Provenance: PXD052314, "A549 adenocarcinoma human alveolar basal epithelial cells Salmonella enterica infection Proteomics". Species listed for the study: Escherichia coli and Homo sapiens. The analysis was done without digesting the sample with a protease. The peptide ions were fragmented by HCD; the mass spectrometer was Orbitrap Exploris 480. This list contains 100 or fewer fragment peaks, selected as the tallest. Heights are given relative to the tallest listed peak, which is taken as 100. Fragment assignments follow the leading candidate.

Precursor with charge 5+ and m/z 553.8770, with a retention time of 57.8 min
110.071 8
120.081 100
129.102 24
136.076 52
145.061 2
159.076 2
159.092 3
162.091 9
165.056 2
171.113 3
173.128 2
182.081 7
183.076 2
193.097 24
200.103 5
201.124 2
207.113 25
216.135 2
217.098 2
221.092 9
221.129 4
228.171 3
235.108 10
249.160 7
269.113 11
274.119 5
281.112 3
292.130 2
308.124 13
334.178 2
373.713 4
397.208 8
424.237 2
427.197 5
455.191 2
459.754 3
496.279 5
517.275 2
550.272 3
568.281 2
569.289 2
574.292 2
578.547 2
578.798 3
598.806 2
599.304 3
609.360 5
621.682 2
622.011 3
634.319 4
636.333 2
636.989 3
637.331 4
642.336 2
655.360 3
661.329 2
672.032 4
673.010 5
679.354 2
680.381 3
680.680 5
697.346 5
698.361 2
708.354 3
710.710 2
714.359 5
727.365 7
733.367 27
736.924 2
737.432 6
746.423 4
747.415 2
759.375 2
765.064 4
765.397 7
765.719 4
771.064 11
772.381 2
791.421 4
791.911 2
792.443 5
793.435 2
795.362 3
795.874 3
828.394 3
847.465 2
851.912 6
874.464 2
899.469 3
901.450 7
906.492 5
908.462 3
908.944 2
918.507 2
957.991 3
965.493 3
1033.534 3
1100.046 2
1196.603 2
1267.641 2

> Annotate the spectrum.
m/z 182.08: y1
m/z 269.11: y2
m/z 397.21: y3
m/z 496.28: y4
m/z 609.36: y5
m/z 746.42: y6
m/z 373.71: y6(2+)
m/z 847.47: y7
m/z 424.24: y7(2+)
m/z 918.51: y8
m/z 459.75: y8(2+)
m/z 1033.53: y9
m/z 517.28: y9(2+)
m/z 1196.60: y10
m/z 598.81: y10(2+)
m/z 1267.64: y11
m/z 634.32: y11(2+)
m/z 698.36: y12(2+)
m/z 791.42: y13(2+)
m/z 642.34: y16(3+)
m/z 680.68: y17(3+)
m/z 714.36: y18(3+)
m/z 733.37: y19(3+)
m/z 771.06: y20(3+)
m/z 235.11: b2
m/z 292.13: b3
m/z 455.19: b4
m/z 568.28: b5
m/z 217.10: b2-H2O
m/z 274.12: b3-H2O
m/z 207.11: a2
m/z 427.20: a4
m/z 550.27: parent-H2O(5+)
m/z 145.06: internal SG
m/z 159.08: internal GT
m/z 171.11: internal LG
m/z 193.10: internal GY-CO
m/z 216.14: internal SK
m/z 221.09: internal GY
m/z 228.17: internal VK
m/z 308.12: internal SGY
m/z 334.18: internal GYL
m/z 110.07: Imm-H
m/z 120.08: Imm-F
m/z 136.08: Imm-Y
m/z 159.09: Imm-W

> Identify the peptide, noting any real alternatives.
FSGYLGTDQSKWKAYDATHLVKSY
Probability correct: 99%

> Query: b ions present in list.
b2, b3, b4 and b5.